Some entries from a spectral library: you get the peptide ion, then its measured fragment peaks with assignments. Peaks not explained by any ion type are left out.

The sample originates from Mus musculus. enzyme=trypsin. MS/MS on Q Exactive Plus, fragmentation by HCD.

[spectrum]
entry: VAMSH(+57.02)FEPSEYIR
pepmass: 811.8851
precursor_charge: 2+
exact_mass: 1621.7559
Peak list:
	120.081 , 86 <Imm-F>
	136.076 , 925 <Imm-Y>
	143.118 , 404 <a2>
	171.113 , 293 <b2>
	175.119 , 441 <y1>
	249.160 , 126 <internal YI-CO>
	277.154 , 73 <internal YI>
	282.119 , 134 <internal SH(+57.02)>
	451.265 , 196 <y3>
	555.270 , 240 <a5>
	565.256 , 122 <b5-H2O>
	583.264 , 291 <b5>
	617.796 , 504 <y9^2>
	652.308 , 82 <y10-H2O^2>
	661.312 , 538 <y10^2>
	702.338 , 154 <a6>
	726.833 , 493 <y11^2>
	730.335 , 240 <b6>
	762.350 , 406 <y12^2>
	764.393 , 999 <y6>
	802.880 , 195 <precursor-H2O^2>
	831.383 , 67 <a7>
	859.375 , 409 <b7>
	893.435 , 533 <y7>
	1040.504 , 922 <y8>
	1216.584 , 97 <y9-H2O>
	1234.588 , 279 <y9>
	1321.611 , 167 <y10>
	1335.566 , 127 <b11>
	1452.646 , 79 <y11>
Confidence: good, 90%